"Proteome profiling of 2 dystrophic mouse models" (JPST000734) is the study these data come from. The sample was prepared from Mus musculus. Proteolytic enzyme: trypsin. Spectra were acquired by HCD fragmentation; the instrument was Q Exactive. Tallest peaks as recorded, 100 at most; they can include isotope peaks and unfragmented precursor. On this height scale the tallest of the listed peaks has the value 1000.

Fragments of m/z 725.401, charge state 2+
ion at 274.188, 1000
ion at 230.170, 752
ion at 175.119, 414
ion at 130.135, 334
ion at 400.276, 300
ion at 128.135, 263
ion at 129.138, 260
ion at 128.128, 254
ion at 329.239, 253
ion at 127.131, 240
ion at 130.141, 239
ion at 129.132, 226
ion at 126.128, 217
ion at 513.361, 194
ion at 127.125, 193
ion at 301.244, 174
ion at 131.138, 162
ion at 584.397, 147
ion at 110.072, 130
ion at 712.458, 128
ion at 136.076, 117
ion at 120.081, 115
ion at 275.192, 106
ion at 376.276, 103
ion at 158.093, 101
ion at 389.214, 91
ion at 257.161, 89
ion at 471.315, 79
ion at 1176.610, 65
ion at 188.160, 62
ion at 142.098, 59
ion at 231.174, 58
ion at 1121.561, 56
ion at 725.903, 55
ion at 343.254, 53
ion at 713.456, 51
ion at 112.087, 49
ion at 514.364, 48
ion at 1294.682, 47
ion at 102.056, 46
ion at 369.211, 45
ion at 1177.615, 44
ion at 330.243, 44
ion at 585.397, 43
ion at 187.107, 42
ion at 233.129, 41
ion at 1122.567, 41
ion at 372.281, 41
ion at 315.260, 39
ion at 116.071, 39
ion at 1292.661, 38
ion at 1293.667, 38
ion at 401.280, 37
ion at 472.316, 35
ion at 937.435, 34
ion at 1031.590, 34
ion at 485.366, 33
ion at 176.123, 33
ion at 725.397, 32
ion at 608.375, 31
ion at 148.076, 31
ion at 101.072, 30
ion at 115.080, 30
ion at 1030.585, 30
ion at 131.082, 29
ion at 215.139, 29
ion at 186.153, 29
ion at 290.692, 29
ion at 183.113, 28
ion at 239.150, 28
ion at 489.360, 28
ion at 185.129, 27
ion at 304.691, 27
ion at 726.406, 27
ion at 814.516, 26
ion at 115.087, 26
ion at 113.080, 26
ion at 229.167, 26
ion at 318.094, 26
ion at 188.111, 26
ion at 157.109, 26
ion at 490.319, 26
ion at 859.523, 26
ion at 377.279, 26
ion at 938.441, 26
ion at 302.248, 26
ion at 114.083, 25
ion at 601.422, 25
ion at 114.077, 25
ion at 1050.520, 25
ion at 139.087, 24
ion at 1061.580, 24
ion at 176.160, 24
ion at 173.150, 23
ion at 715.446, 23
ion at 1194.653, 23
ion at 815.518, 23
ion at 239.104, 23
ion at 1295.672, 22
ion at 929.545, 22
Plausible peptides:
1. (+229.16)-VAIAQFSDDVR: very high
Intensity explained: 80% | Backbone bonds with an ion: 9 of 10 | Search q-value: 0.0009 | Source protein: Collagen alpha-3(VI) chain (Col6a3, E9PWQ3) | Protein's organism: Mus musculus | Precursor neutral mass: 1448.787 Da
Annotated peaks: 101.072 imm(Q), 112.087 imm(R-NH3), 120.081 imm(F), 126.128 tag reporter, 127.125 tag reporter, 127.131 tag reporter, 128.128 tag reporter, 128.135 tag reporter, 129.132 tag reporter, 129.138 tag reporter, 130.135 tag reporter, 130.141 tag reporter, 131.138 tag reporter, 157.109 y1-H2O, 158.093 y1-NH3, 175.119 y1, 176.123 y1 isotope, 185.129 int(AI), 230.170 whole tag, 231.174 whole tag isotope, 257.161 y2-NH3, 274.188 y2, 275.192 y2 isotope, 301.244 a1, 302.248 a1 isotope, 318.094 int(SDD), 329.239 b1, 330.243 b1 isotope, 372.281 a2, 389.214 y3, 400.276 b2, 401.280 b2 isotope, 485.366 a3, 513.361 b3, 514.364 b3 isotope, 584.397 b4, 585.397 b4 isotope, 712.458 b5, 713.456 b5 isotope, 725.397 parent++, 725.903 parent++ isotope, 726.406 parent++ 2nd isotope, 859.523 b6, 937.435 y8, 938.441 y8 isotope, 1050.520 y9, 1061.580 b8, 1121.561 y10, 1122.567 y10 isotope, 1176.610 b9, 1177.615 b9 isotope